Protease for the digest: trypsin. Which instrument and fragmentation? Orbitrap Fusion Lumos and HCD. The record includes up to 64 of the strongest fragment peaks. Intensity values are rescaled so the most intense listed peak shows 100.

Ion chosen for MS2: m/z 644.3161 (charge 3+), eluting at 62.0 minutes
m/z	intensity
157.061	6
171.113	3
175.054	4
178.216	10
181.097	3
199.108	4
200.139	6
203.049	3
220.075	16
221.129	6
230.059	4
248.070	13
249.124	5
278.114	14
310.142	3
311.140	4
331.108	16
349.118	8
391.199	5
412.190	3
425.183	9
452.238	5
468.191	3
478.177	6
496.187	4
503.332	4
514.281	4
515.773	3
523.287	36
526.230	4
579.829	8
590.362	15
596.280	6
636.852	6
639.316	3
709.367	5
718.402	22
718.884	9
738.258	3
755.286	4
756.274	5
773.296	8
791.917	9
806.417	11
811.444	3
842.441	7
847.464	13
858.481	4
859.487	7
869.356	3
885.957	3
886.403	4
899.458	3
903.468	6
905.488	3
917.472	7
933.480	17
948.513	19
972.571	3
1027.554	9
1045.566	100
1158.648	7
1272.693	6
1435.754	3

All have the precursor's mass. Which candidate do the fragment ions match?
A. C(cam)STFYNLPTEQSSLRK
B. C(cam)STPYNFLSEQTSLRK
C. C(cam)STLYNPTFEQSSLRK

A, that is, C(cam)STFYNLPTEQSSLRK. The counts of b and y ions that match are 18 for A, 7 for B and 8 for C.

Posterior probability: 99%
Peak labels: 1045.566 is y9 | 523.287 is y9^2 | 948.513 is y8 | 220.075 is a2 | 331.108 is b3-18 | 590.362 is y5 | 278.114 is internal YN | 847.464 is y7 | 248.070 is b2 | 425.183 is internal FYN | 791.917 is y13^2 | 1027.554 is y9-18 | 579.829 is y10^2 | 349.118 is b3 | 773.296 is b6 | 1158.648 is y10 | 842.441 is y14^2 | 200.139 is y3-17^2 | 478.177 is b4-18 | 1272.693 is y11 | 221.129 is internal TF-28 | 636.852 is y11^2 | 391.199 is internal YNL | 249.124 is internal TF | 756.274 is b6-17 | 311.140 is internal FY | 755.286 is b6-18 | 199.108 is internal PT | 514.281 is y9-18^2 | 230.059 is b2-18 | 496.187 is b4 | 503.332 is y4 | 526.230 is internal TFYN | 1435.754 is y12 | 171.113 is internal PT-28 | 885.957 is y15^2 | 869.356 is b7-17 | 468.191 is a4 | 181.097 is internal PT-18 | 412.190 is internal TFY